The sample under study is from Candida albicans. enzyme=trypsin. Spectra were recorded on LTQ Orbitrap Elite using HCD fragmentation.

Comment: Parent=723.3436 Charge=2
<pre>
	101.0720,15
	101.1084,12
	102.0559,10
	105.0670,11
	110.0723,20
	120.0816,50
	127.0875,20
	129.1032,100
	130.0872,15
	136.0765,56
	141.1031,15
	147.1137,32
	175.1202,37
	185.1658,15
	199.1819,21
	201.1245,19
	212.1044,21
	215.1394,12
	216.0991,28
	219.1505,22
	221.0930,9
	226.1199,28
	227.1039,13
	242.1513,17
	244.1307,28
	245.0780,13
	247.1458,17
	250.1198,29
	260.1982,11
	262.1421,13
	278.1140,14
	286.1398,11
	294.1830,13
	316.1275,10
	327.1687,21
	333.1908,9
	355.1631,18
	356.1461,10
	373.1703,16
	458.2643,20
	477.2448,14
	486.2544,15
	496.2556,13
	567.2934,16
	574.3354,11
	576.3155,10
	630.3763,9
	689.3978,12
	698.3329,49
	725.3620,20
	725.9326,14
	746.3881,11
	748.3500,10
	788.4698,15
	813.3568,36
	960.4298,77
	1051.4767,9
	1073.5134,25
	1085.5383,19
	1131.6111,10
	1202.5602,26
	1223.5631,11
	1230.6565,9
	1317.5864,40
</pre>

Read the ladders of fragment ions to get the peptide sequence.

Precursor m/z 723.3436 at 2+ works out to 1444.673 Da neutral mass.

y ladder, starting at 19.018 for water plus a proton, read from the C-terminus:
y1 175.1202: +156.1024 = R
y3 333.1908: +158.0706 = a gap that fits A + S, or G + T (order open)
y4 496.2556: +163.0648 = Y
y5 567.2934: +71.0378 = A
y6 698.3329: +131.0395 = M
y7 813.3568: +115.0239 = D
y8 960.4298: +147.0730 = F
y9 1073.5134: +113.0836 = L/I
y10 1202.5602: +129.0468 = E
y11 1317.5864: +115.0262 = D
Intact peptide (MH+) less the final y ion: 128.09 = K

Here is the b series, read from the N-terminus and starting from a proton (1.007):
b2 244.1307: +243.1234 = a gap that fits D + K, or R + S (order open)
b3 373.1703: +129.0396 = E
b4 486.2544: +113.0841 = L/I
b6 748.3500: +262.0956 = a gap that fits D + F, or M + M (order open)

So far the sequence reads KDELFDMAY<gap 158.0706>R, with masses in place of the unread parts. Any L could be I.

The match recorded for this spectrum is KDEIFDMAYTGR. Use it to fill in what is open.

- TG: calculated 158.069, observed 158.0706
The peptide's calculated mass is 1444.666 Da.

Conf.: firm, 99%
Annotated peaks:
a1: 101.1084
E immonium: 102.0559
F immonium: 120.0816
Y immonium: 136.0765
y1: 175.1202
b2-H2O: 226.1199
b2-NH3: 227.1039
b2: 244.1307
int DE: 245.0780
y3: 333.1908
b3-H2O: 355.1631
b3-NH3: 356.1461
b3: 373.1703
a4: 458.2643
b4: 486.2544
y4: 496.2556
y5: 567.2934
y6: 698.3329
b6: 748.3500
y7: 813.3568
y8: 960.4298
y9: 1073.5134
y10: 1202.5602
y11: 1317.5864